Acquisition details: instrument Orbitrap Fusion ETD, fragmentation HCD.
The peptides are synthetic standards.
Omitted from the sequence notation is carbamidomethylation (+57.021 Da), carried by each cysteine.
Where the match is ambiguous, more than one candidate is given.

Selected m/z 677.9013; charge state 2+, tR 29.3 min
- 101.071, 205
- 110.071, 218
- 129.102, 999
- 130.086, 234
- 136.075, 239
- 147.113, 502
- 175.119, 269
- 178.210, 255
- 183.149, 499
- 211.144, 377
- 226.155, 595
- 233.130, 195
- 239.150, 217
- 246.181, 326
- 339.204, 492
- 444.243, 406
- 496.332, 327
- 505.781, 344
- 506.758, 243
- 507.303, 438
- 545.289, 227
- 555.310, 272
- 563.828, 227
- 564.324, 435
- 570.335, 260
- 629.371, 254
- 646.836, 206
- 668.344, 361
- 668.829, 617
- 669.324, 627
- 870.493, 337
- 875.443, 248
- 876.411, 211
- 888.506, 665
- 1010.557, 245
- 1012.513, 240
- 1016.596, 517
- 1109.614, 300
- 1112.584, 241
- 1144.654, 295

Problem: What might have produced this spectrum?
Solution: PLQKSEIVDVVK (confidence 99%)

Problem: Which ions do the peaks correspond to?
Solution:
129.102  y1-H2O
888.506  y8
1016.596  y9
147.113  y1
183.149  a2
339.204  b3
564.324  y10-NH3^2+
211.144  b2
505.781  b9^2+
870.493  y8-H2O
246.181  y2
1109.614  b10
1144.654  y10
555.310  b10^2+
629.371  y11^2+
1010.557  b9
130.086  y1-NH3
563.828  y10-H2O^2+
101.071  Q immonium

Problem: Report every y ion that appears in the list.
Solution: y1, y2, y8, y9, y10 and y11.